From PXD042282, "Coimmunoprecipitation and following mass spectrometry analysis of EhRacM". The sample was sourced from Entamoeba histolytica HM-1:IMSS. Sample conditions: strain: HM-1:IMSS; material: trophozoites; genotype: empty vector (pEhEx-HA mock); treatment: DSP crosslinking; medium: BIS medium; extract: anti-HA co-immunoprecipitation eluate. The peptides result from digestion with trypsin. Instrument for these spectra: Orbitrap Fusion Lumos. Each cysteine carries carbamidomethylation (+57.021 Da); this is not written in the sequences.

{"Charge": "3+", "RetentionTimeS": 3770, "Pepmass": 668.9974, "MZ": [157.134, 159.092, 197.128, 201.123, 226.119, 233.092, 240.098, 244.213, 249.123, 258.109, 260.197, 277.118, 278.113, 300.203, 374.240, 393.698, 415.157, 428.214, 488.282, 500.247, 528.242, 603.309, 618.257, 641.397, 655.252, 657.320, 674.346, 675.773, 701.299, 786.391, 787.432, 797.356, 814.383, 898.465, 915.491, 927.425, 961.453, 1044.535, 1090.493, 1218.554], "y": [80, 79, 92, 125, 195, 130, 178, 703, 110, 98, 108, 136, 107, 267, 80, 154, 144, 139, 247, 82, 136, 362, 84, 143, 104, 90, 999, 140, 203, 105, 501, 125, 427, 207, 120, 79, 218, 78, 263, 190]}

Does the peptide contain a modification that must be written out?
No, there is none to report.

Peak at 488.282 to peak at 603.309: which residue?
That is a gap of 115.027, so it matches aspartate (D) (residue mass 115.027).

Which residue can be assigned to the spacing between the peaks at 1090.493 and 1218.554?
They sit 128.061 apart, and that matches glutamine (Q) (residue mass 128.059).

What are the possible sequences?
YNQTHGIFEQLADNNIK
Assignment confidence: confident, 99%
Also possible: none in contention

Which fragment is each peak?
240.098	internal EQ-H2O
249.123	internal FE-CO
258.109	internal EQ
260.197	y2
277.118	internal FE
278.113	b2
374.240	y3
415.157	internal ADNN
428.214	internal QLAD
488.282	y4
603.309	y5
657.320	y6-NH3
674.346	y6
701.299	b6
786.391	a7
787.432	y7
797.356	b7-NH3
814.383	b7
898.465	y8-NH3
915.491	y8
961.453	b8
1044.535	y9
1090.493	b9
1218.554	b10

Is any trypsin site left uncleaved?
Missed sites: 0.

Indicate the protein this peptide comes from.
Uncharacterized protein (EHI_182570, C4LV38), residues 139 to 155.